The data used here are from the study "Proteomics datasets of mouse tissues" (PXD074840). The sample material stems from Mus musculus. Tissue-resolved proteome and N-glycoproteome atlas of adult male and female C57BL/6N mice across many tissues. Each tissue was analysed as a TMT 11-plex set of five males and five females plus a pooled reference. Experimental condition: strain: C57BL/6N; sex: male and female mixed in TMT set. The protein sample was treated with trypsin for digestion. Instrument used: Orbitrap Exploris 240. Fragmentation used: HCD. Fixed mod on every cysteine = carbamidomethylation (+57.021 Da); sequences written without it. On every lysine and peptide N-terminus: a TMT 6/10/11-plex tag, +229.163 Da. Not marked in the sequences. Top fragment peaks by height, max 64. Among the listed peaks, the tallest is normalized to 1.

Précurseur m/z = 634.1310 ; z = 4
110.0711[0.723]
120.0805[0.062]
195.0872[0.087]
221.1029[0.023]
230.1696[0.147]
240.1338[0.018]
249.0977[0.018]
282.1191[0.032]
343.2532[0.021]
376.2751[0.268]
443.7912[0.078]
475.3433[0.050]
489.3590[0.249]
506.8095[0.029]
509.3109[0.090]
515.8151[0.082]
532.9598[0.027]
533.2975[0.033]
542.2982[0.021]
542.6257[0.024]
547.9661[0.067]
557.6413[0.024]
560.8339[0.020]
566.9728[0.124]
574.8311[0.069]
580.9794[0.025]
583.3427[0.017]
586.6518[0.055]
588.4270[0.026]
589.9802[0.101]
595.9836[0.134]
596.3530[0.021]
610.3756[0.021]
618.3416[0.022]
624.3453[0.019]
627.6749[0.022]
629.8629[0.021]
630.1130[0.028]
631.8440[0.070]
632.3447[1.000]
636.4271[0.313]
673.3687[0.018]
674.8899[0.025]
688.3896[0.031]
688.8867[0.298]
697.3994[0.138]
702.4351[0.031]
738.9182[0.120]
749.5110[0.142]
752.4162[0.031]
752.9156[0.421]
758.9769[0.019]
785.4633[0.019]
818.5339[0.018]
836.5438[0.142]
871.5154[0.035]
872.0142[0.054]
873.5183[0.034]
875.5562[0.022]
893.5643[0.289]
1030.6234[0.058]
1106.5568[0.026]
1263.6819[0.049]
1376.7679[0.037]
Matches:
  LVQKYEIALAPGMGEVK - 0.90
PTMs: only the fixed ones | Molecular formula: C108[13C]12H200N23[15N]3O30S | Precursor mass error: -0.4 ppm | Explained intensity: 9% | Bond coverage: 6 of 16 | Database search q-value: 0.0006 | Source protein: Sterol 26-hydroxylase, mitochondrial (Cyp27a1, Q9DBG1) | Protein's organism: Mus musculus | Observed mass: 2532.495 Da | Order taken from the database: V2-E6, I7-A8, A10-E15
Peaks accounted for: [(230.1696, "intact tag"), (343.2532, "b1"), (376.2751, "y1"), (475.3433, "y2"), (610.3756, "b6^2+"), (702.4351, "b8^2+"), (758.9769, "b9^2+")]
Probable second peptide in the scan: LKGEMMDLQHGSLFLK [z=4] - y2 489.3590, y3 636.4271, y4 749.5110, y5 836.5438, y6 893.5643, y7 1030.6234, b7 1263.6819, b8 1376.7679